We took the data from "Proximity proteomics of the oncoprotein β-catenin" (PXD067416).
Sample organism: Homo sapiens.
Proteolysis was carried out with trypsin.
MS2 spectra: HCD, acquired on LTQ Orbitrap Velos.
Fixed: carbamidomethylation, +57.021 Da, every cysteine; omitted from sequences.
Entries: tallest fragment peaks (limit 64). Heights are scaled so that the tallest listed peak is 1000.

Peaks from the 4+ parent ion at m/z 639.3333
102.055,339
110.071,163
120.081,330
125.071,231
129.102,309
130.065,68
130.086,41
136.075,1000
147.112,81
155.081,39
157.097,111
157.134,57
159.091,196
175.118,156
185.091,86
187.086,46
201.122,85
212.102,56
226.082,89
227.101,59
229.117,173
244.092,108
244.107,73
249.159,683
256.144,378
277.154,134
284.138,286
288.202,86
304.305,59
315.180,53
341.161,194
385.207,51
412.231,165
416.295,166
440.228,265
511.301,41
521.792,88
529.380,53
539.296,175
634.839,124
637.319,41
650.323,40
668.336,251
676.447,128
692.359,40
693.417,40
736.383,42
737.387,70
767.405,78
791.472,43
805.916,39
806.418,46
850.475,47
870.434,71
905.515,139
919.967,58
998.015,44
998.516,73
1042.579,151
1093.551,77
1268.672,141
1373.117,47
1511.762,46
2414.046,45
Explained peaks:
* 102.055 = imm(E)
* 110.071 = imm(H)
* 120.081 = imm(F)
* 129.102 = int(GV-CO)
* 136.075 = imm(Y)
* 157.097 = int(GV)
* 159.091 = imm(W)
* 175.118 = y1
* 201.122 = int(VE-CO)
* 212.102 = int(NP)
* 226.082 = int(EN-H2O)
* 227.101 = int(PE)
* 229.117 = int(VE)
* 244.092 = int(EN)
* 244.107 = int(WG)
* 249.159 = a2
* 256.144 = int(PW-CO)
* 277.154 = b2
* 284.138 = int(PW)
* 288.202 = y2
* 341.161 = int(PWG)
* 385.207 = int(GVVE)
* 416.295 = y3
* 440.228 = int(PWGV)
* 521.792 = y8 2+
* 529.380 = y4
* 539.296 = int(PWGVV)
* 634.839 = y10 2+
* 668.336 = int(PWGVVE)
* 676.447 = y5
* 791.472 = y6
* 805.916 = y13 2+
* 806.418 = y13 2+ M+1
* 870.434 = y14 2+
* 905.515 = y7
* 919.967 = y15 2+
* 998.015 = y17 2+
* 998.516 = y17 2+ M+1
* 1042.579 = y8
* 1268.672 = y10
* 1511.762 = y12
Match: LYPWGVVEVENPEHNDFLKLR
Reliability: 99%
Competing matches: nothing close
Elemental formula: C119H176N30O33 | Theoretical neutral mass: 2553.3016 Da | Matched intensity: 82% | Backbone bonds with an ion: 15 of 20 | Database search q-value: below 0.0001 | Taxon: Homo sapiens | Measured neutral mass: 2553.304 Da | Residues the ladder does not order: L1-Y2, P3-W4, G5-V6, E10-N11, P12-E13